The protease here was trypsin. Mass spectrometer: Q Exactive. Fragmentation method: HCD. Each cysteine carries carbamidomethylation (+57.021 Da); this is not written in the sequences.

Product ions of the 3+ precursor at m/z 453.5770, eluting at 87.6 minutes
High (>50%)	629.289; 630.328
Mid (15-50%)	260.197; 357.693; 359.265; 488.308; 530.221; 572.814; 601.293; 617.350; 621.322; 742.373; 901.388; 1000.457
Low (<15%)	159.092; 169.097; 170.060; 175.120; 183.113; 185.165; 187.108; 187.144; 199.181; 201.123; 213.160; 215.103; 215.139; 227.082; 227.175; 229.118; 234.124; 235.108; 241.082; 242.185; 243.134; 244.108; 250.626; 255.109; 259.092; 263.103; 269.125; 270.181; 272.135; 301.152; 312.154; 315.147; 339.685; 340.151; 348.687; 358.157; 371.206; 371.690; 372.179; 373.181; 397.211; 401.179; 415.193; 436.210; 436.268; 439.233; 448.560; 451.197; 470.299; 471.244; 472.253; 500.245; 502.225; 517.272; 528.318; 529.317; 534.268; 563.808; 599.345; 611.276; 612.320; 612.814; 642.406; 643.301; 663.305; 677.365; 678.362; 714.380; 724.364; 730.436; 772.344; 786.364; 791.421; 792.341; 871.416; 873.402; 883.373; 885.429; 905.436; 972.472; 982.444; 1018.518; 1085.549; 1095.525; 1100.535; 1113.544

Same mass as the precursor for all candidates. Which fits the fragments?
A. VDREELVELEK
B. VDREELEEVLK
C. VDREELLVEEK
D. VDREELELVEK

B, i.e. VDREELEEVLK.

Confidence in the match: secure
Peak labels: int. VL-CO at 185.165, a2 at 187.108, int. EV-CO at 201.123, int. VL at 213.160, b2 at 215.103, int. EL-CO at 215.139, int. EV at 229.118, int. EE-H2O at 241.082, y2-H2O at 242.185, int. EL at 243.134, b4++ at 250.626, int. EE at 259.092, y2 at 260.197, int. DR at 272.135, b5++ at 315.147, y3 at 359.265, b3 at 371.206, b6++ at 371.690, int. EEL at 372.179, int. DRE at 401.179, int. REE at 415.193, b7++ at 436.210, y4-H2O at 470.299, int. LEEV at 471.244, a4 at 472.253, y4 at 488.308, b4 at 500.245, int. DREE at 530.221, y9-H2O++ at 563.808, y9++ at 572.814, y5-H2O at 599.345, a5 at 601.293, b5-H2O at 611.276, y5 at 617.350, y10-H2O++ at 621.322, b5 at 629.289, y10++ at 630.328, a6 at 714.380, b6-H2O at 724.364, y6 at 730.436, b6 at 742.373, b7 at 871.416, b8-H2O at 982.444, b8 at 1000.457